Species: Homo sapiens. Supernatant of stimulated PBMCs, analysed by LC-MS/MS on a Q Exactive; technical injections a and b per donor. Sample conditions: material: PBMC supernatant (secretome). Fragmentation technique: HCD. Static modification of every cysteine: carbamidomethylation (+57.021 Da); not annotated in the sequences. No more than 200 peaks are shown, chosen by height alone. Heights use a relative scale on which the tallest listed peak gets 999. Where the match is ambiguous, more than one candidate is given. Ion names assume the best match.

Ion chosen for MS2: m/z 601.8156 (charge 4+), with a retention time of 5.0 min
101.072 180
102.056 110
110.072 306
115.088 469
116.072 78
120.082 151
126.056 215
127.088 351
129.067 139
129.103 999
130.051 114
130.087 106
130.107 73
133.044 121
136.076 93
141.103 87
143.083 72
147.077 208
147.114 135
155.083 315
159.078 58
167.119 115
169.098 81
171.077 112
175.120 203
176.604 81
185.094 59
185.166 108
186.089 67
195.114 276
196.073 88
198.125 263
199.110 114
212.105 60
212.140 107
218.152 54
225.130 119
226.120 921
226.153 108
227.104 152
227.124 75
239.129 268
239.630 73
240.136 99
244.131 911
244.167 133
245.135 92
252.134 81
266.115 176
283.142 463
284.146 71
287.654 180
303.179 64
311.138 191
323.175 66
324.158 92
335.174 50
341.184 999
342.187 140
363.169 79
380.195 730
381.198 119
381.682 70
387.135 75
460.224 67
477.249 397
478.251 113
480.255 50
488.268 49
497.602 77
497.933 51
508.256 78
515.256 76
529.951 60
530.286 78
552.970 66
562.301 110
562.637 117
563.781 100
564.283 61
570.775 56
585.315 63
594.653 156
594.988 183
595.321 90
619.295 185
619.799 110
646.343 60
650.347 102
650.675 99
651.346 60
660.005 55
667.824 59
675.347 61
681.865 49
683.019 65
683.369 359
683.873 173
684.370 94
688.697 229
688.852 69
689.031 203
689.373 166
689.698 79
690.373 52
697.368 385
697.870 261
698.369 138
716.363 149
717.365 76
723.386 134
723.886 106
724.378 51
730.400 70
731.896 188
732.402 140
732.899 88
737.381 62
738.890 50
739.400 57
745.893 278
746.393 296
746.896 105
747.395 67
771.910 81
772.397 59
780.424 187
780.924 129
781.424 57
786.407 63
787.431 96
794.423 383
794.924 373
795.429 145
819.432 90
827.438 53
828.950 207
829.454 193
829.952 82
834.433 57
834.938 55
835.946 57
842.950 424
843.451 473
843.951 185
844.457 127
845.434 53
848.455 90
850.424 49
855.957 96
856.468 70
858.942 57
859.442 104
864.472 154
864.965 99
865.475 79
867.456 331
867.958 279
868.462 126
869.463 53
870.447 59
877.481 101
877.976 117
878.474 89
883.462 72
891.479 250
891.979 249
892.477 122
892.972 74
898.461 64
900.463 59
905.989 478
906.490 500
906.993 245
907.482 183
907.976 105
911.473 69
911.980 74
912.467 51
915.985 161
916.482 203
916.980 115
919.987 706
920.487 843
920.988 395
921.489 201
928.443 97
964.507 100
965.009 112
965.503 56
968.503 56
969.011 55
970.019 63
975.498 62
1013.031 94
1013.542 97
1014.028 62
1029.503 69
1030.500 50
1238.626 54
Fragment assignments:
mz,ion
147.077,y1
244.131,y2
341.184,y3
867.456,y16++
915.985,y17++
964.507,y18++
1013.031,y19++
226.120,b2
283.142,b3
380.195,b4
477.249,b5
827.438,b16++
688.697,b20+++
129.067,y1-H2O
130.051,y1-NH3
227.104,y2-NH3
323.175,y3-H2O
324.158,y3-NH3
746.393,y14-NH3++
858.942,y16-NH3++
266.115,b3-NH3
363.169,b4-NH3
460.224,b5-NH3
198.125,a2
252.134,int GPP
508.256,int PPQGQ
101.072,imm. Q
110.072,imm. H
227.124,b2 13C
245.135,y2 13C
284.146,b3 13C
342.187,y3 13C
381.198,b4 13C
478.251,b5 13C
689.031,b20+++ 13C
746.896,y14-NH3++ 13C
747.395,y14-NH3++ 13C2
859.442,y16-NH3++ 13C
867.958,y16++ 13C
868.462,y16++ 13C2
916.482,y17++ 13C
916.980,y17++ 13C2
965.009,y18++ 13C
965.503,y18++ 13C2
Call: PQGPPPPPQGGRPHRPPQGQPPQ - good, 90%
Calculated mass: 2403.2308 Da | Error: +1.0 ppm | Share of listed intensity explained: 31% | Bonds covered: 10 of 22 | Protein match: Basic salivary proline-rich protein 3 (PRB3, Q04118) | Protein positions: 329-351